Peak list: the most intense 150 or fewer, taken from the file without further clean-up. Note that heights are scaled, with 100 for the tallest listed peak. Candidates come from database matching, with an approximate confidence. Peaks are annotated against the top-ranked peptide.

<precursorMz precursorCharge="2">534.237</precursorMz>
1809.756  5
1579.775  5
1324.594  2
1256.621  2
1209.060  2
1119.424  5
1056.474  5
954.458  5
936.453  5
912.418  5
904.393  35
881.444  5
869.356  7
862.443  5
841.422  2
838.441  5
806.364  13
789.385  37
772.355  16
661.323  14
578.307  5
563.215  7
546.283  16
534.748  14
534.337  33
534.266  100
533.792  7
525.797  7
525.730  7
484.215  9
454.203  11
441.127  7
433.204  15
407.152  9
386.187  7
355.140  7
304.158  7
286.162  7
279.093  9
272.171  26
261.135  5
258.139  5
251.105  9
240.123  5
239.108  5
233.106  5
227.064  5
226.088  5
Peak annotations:
m/z 304.158: y2 +ER
m/z 433.204: y3 +E
m/z 546.283: y4 +L
m/z 661.323: y5 +D
m/z 789.385: y6 +Q
m/z 904.393: y7 +D
m/z 279.093: b2 +YD
m/z 407.152: b3 +Q
m/z 772.355: y6-NH3
m/z 386.187: y6-H2O²⁺
m/z 251.105: a2
m/z 525.730: precursor-NH3²⁺
Top hit: YDQDLEER
How sure: almost certain
Other candidates: -
Modifications: none
Elemental formula: C44H66N12O19
Monoisotopic mass: 1066.4567 Da
Explained intensity: 34%
Bond coverage: 6 of 7
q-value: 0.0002

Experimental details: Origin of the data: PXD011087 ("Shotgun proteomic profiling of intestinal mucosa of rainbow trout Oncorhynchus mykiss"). Sample origin: Oncorhynchus mykiss. Sample details: material: posterior intestinal mucosa; treatment: Yersinia ruckeri biotype 2 (A7959-11) bath exposure; time: 3 days post exposure; extract: FASP tryptic digest. The proteins underwent trypsin digestion. Instrument of acquisition: TripleTOF 5600.